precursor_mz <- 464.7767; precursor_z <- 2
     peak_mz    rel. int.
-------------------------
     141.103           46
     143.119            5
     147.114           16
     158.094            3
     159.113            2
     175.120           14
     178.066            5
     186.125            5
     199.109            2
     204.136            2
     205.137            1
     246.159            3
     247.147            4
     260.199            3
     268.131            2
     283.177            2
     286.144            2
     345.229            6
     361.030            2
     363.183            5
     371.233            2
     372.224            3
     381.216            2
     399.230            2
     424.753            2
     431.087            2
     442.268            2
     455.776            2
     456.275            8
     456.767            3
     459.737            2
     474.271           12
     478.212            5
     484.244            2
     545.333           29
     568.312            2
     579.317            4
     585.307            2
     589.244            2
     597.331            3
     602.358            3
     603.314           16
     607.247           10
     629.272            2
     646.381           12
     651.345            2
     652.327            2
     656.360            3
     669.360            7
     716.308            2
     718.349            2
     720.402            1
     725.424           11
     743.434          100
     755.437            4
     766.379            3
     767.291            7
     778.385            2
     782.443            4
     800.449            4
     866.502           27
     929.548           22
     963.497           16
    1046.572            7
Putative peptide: [Carbamidomethyl]-KPTPSTLK (confidence 55%); alternatively K[Carbamidomethyl]PTPSTLK (confidence 35%)
From protein: Collagen alpha-1(IV) chain (COL4A1, P02462)
Position in protein: 1644-1651
Species: Homo sapiens
Fragment assignments, taking the likeliest candidate:
y1 +K 147.11
y2 +L 260.20
y5 +PST 545.33
y6 +T 646.38
y7 +P 743.43
y7++ 372.22
b1 +[Carbamidomethyl]-K 186.13
b2 +P 283.18
b5 +TPS 568.31
b6 +T 669.36
b7 +L 782.44
y7-H2O 725.42
b6-H2O 651.35
b6-NH3 652.33
prec-H2O++ 455.78
PT internal 199.11
TPS-H2O internal 268.13
TPS internal 286.14
PTPST internal 484.24
PTPSTL internal 597.33

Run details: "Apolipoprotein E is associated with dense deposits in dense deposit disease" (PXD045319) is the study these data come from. Organism(s): Homo sapiens. FFPE kidney sections; glomeruli laser-microdissected, heat-extracted in Tris/zwittergent, reduced (TCEP), alkylated, trypsin/LysC digested; nanoLC C18 80-min gradient, DDA on Orbitrap Exploris 480 or Q Exactive HF. Sample conditions: material: laser-microdissected glomeruli (FFPE kidney biopsy); clinical group: dense deposit disease. The peptides come from proteins digested with trypsin.